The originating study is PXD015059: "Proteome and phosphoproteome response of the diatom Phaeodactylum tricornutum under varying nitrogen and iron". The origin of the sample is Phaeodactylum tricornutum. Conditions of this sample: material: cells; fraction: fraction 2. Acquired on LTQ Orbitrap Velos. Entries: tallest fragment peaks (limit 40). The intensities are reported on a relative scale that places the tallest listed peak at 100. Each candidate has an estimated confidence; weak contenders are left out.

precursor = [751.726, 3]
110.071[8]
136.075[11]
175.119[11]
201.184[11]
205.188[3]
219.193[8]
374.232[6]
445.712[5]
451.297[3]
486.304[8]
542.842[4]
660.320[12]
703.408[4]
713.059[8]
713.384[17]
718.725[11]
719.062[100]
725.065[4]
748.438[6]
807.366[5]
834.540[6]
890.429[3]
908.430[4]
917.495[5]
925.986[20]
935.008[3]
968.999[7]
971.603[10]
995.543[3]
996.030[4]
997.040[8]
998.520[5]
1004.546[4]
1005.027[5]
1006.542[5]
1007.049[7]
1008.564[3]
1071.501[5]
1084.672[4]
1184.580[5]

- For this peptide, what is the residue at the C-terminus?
  Arginine (R).

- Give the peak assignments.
  y1 +R = 175.119, y4 +NLK(itraq8) = 834.540, y5 +H = 971.603, y5^2 = 486.304, y6 +I = 1084.672, y6^2 = 542.842, y9^2 +FTY = 748.438, b4-H3PO4 = 660.320, b6-H3PO4 = 908.430, b7-H3PO4 = 1071.501, b8-H3PO4 = 1184.580, parent-H3PO4^3 = 719.062, imm(H) = 110.071, imm(Y) = 136.075

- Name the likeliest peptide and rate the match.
  (itraq8)-S(ph)GNDFTYIHNLK(itraq8)R, secure, 99%